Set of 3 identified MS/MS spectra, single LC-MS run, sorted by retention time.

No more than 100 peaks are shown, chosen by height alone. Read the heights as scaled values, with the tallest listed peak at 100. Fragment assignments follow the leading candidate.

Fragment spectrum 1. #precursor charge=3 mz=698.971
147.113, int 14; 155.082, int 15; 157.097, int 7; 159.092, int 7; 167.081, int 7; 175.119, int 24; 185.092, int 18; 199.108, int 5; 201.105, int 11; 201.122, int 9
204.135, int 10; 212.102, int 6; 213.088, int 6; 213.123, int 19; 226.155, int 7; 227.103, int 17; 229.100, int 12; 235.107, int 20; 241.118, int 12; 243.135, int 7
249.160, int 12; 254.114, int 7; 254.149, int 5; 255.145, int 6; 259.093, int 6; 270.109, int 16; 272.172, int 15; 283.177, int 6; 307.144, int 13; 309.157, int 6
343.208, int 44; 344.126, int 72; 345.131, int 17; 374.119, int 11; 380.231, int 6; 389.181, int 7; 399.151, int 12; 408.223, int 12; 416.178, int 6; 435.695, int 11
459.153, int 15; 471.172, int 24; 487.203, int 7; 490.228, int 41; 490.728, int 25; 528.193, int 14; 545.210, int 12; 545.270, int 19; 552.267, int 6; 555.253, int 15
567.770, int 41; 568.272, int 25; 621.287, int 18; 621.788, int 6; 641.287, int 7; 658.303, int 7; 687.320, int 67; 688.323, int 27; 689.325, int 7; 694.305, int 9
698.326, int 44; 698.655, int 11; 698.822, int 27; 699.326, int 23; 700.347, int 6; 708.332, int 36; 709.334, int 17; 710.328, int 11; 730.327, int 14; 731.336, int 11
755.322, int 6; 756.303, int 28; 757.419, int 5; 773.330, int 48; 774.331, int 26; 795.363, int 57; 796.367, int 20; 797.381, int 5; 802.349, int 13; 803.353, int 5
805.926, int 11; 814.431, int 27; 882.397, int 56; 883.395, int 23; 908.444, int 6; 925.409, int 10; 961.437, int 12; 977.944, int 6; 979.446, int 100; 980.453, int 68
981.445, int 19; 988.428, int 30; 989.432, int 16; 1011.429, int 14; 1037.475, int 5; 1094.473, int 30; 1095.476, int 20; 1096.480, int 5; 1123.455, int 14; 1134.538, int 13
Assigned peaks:
175.119 → y1 +R
272.172 → y2 +P
343.208 → y3 +A
545.270 → y5 +SD
708.332 → y6 +Y
795.363 → y7 +S
882.397 → y8 +S
979.446 → y9 +P
490.228 → y9^2
1094.473 → y10 +D
416.178 → b3 +[+43.0058]-KDE
658.303 → b5 +EL
773.330 → b6 +D
435.695 → b7^2 +P
255.145 → y2-17
389.181 → y7-18^2
961.437 → y9-18
270.109 → b2-17
399.151 → b3-17
528.193 → b4-17
755.322 → b6-18
756.303 → b6-17
157.097 → int(PS-28)
167.081 → int(PS-18)
185.092 → int(PS)
201.105 → int(PM-28)
213.088 → int(DP)
229.100 → int(PM)
243.135 → int(EL)
259.093 → int(EE)
344.126 → int(DPM)
374.119 → int(DEE)
459.153 → int(DPMD)
487.203 → int(DEEL)
345.131 → int(DPM) isotope
490.728 → y9^2 isotope
709.334 → y6 isotope
774.331 → b6 isotope
796.367 → y7 isotope
883.395 → y8 isotope
980.453 → y9 isotope
1095.476 → y10 isotope
1096.480 → y10 2nd isotope
Call: [+43.0058]-KDEELDPMDPSSYSDAPR (prob. 99%)
Cleavages seen: 13 of 17
Observed mass: 2093.891 Da

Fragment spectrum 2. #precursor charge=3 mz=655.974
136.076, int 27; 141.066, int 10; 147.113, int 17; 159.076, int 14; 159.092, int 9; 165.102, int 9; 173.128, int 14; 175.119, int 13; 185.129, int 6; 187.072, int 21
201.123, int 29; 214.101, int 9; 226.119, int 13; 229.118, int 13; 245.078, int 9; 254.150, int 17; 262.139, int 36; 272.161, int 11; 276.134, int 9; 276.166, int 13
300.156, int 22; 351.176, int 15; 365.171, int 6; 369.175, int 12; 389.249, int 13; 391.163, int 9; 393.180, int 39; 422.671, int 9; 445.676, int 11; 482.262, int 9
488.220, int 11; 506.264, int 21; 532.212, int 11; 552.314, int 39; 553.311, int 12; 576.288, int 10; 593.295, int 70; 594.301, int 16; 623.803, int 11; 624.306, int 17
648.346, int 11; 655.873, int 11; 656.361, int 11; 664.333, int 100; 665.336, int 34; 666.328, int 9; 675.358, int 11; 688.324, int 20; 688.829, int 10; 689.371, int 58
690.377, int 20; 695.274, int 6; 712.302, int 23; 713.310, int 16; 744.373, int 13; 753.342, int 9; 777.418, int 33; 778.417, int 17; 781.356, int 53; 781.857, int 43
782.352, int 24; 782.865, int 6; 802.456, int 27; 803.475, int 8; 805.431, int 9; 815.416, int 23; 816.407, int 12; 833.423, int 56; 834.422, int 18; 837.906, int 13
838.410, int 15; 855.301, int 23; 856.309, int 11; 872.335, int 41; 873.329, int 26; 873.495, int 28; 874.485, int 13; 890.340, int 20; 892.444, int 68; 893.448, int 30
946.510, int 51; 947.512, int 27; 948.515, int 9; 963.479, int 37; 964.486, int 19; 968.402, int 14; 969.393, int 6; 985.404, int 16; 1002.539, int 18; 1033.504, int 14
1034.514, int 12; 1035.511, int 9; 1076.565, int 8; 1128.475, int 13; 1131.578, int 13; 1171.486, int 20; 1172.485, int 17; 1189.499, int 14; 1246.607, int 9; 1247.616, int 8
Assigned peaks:
147.113 → y1 +K
262.139 → y2 +D
393.180 → y3 +M
506.264 → y4 +L
593.295 → y5 +S
664.333 → y6 +A
777.418 → y7 +L
892.444 → y8 +D
963.479 → y9 +A
1076.565 → y10 +L
890.340 → b6
445.676 → b6^2
1189.499 → b9 +LAD
712.302 → b5-18
872.335 → b6-18
1171.486 → b9-18
254.150 → int(LAS-18)
272.161 → int(LAS)
300.156 → int(LAD)
136.076 → imm(Y)
594.301 → y5 isotope
665.336 → y6 isotope
713.310 → b5-18 isotope
778.417 → y7 isotope
893.448 → y8 isotope
964.486 → y9 isotope
1172.485 → b9-18 isotope
Call: [+43.0058]-EKEHYC[+57.0215]LADLASLMDK (prob. 90%); EK[+43.0058]EHYC[+57.0215]LADLASLMDK (prob. 5%)
Cleavages seen: 10 of 15
Observed mass: 1964.900 Da

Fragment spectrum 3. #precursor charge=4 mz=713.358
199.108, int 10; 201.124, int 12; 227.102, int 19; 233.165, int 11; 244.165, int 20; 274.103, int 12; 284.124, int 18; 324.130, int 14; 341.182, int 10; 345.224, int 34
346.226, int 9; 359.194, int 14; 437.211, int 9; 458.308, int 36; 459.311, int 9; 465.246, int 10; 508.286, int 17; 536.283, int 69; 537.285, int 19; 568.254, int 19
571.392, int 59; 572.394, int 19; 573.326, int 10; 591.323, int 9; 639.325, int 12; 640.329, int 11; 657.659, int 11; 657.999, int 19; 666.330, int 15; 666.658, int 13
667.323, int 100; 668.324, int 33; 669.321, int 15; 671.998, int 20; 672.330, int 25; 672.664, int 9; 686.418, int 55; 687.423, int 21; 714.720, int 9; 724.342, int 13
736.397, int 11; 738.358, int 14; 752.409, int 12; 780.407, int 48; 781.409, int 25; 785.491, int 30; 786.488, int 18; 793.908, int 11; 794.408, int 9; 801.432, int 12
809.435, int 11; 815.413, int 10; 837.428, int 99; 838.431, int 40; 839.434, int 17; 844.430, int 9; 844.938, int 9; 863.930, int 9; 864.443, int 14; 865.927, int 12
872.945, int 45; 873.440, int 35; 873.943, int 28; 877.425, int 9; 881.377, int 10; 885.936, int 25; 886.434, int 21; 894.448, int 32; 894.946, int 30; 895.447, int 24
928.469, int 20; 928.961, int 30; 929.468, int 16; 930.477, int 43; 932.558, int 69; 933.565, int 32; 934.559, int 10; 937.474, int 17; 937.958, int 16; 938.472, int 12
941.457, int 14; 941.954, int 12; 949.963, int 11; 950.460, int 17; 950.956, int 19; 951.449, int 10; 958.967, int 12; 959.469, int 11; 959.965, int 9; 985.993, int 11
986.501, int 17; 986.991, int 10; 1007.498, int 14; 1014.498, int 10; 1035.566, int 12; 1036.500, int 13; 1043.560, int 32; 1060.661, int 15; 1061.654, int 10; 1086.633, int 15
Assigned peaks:
345.224 → y3 +GLR
458.308 → y4 +L
571.392 → y5 +I
686.418 → y6 +D
785.491 → y7 +V
932.558 → y8 +F
815.413 → y13^2
865.927 → y14^2 +T
894.448 → y15^2 +G
958.967 → y16^2 +E
1007.498 → y17^2 +P
671.998 → y17^3
465.246 → b4
536.283 → b5 +A
667.323 → b6 +M
780.407 → b7 +I
837.428 → b8 +G
1086.633 → y9-17
885.936 → y15-17^2
949.963 → y16-18^2
950.460 → y16-17^2
508.286 → a5
639.325 → a6
752.409 → a7
809.435 → a8
199.108 → int(PE-28)
227.102 → int(PE)
274.103 → int(GTD)
284.124 → int(GPE)
324.130 → int(DHA)
437.211 → int(LDHA)
346.226 → y3 isotope
459.311 → y4 isotope
537.285 → b5 isotope
572.394 → y5 isotope
668.324 → b6 isotope
669.321 → b6 2nd isotope
672.330 → y17^3 isotope
672.664 → y17^3 2nd isotope
687.423 → y6 isotope
781.409 → b7 isotope
786.488 → y7 isotope
838.431 → b8 isotope
839.434 → b8 2nd isotope
886.434 → y15-17^2 isotope
894.946 → y15^2 isotope
895.447 → y15^2 2nd isotope
933.565 → y8 isotope
950.956 → y16-17^2 isotope
951.449 → y16-17^2 2nd isotope
959.469 → y16^2 isotope
959.965 → y16^2 2nd isotope
Call: VLDHAMIGPEGTDNC[+57.0215]HK[+43.0058]FVDILGLR (prob. 99%)
Cleavages seen: 15 of 24
Observed mass: 2849.403 Da

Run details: Organism of origin: Homo sapiens. Conditions of this sample: strain: LoVo. Protease for the digest: trypsin. MS2 fragmentation method: HCD.